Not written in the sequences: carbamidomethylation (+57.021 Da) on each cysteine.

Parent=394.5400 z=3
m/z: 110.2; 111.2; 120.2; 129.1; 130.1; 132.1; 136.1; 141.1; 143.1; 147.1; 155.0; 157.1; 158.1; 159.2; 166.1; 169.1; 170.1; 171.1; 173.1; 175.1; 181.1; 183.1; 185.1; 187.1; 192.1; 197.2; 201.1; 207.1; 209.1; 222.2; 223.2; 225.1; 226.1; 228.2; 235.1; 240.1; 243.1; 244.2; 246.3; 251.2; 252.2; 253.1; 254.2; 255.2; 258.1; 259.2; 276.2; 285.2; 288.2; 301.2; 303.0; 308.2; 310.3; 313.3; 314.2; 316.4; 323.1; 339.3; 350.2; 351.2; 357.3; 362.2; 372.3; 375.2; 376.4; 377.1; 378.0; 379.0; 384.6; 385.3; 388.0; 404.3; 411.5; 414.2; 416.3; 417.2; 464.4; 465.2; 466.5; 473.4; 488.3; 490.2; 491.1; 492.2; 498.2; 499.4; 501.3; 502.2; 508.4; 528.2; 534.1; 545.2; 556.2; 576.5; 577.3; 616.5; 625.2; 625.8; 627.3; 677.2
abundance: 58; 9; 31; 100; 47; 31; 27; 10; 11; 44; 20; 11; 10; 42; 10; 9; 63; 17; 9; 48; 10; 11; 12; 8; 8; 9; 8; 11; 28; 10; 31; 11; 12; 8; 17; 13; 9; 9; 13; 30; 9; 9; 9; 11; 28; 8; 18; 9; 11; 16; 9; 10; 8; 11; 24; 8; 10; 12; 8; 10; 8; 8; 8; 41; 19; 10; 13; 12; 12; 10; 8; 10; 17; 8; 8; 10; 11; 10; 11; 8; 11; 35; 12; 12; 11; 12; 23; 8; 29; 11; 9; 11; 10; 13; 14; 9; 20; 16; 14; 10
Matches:
* WAHNQGLVEK	secure
Molecular formula: C53H80N16O15
Calculated monoisotopic mass: 1180.5989 Da
Precursor error: -0.6 ppm
Matched intensity: 23%
Bonds covered: 5 of 9
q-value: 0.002
Protein match: Smrter, isoform G (Smr, M9PGZ8)
Species: Drosophila melanogaster
Precursor neutral mass: 1180.598 Da
Order not shown by the fragments: W1-Q5
Matched peaks:
ion	m/z
y1-H2O	129.1
H immonium	110.2
y1	147.1
W immonium	159.2
y3	375.2
b2 or y2-H2O	258.1
y2	276.2
y4	488.3
y5	545.2
b7 2+	404.3
y3-H2O	357.3

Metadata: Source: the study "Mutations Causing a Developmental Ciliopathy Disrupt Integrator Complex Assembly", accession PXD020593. The study covers Drosophila melanogaster and Homo sapiens. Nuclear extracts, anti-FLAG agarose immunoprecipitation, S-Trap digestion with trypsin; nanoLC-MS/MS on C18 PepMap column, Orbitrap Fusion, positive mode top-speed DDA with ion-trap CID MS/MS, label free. Conditions of this sample: strain: S2. The digestion used trypsin. Analysis was carried out on Orbitrap Fusion. Fragments were measured at unit resolution, so match them within 0.5 m/z.